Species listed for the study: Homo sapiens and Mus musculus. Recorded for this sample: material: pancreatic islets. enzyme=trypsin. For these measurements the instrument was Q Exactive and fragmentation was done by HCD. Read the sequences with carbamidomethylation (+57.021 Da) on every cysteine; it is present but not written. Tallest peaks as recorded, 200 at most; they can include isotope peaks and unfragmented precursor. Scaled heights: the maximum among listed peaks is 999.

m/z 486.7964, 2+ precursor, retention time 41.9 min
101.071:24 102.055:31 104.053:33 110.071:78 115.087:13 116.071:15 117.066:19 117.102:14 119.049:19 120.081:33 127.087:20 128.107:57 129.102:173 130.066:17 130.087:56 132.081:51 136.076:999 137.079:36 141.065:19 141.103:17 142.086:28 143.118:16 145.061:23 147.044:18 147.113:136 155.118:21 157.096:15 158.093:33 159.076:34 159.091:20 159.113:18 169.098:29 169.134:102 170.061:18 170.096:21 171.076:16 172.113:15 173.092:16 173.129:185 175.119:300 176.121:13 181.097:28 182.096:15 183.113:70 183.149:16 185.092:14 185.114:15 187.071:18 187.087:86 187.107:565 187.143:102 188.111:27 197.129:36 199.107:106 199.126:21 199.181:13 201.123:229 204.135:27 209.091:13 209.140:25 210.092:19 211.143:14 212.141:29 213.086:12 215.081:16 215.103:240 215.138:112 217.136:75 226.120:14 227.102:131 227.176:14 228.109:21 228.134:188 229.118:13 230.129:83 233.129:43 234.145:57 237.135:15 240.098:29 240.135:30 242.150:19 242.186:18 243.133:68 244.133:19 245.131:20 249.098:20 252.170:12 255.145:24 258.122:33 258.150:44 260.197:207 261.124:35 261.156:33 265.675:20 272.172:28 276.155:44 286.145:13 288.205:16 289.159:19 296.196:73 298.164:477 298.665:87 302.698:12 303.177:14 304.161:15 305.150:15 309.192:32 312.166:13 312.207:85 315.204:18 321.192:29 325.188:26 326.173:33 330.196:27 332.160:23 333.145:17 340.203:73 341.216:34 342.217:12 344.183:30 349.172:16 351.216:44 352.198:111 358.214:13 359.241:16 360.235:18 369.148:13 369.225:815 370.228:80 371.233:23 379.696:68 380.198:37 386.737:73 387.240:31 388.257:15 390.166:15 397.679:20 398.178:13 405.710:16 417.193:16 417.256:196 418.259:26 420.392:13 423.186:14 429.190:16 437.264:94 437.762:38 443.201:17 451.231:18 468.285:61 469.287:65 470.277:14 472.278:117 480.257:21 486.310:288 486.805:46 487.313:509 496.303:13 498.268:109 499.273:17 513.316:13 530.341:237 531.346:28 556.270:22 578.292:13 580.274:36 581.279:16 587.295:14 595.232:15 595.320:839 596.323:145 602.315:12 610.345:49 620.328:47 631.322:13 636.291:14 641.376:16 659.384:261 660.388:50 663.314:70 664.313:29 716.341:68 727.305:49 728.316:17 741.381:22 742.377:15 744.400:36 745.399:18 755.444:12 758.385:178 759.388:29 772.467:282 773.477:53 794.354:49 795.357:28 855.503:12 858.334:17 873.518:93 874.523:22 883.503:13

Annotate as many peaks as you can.
y1 +R (175.119), y2 +N (289.159), y3 +K (417.256), y4 +L (530.341), y4(2+) (265.675), y5 +E (659.384), y5(2+) (330.196), y6 +I (772.467), y6(2+) (386.737), b2 +TV (201.123), y1-NH3 (158.093), y4-NH3 (513.316), y5-H2O (641.376), y5-H2O(2+) (321.192), y6-NH3 (755.444), b2-H2O (183.113), b3-H2O (296.196), a2 (173.129), imm(E) (102.055), y1 M+1 (176.121), y6(2+) M+1 (387.240), y3 M+1 (418.259), y4 M+1 (531.346), y5 M+1 (660.388), y6 M+1 (773.477)

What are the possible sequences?
TVIELKNR, probability 90%
Probable co-eluting peptide: DVYPEPPR (2+), giving b2 (215.103), y2 (272.172), y3 (369.225), y4 (498.268), y5 (595.320), y6 (758.385)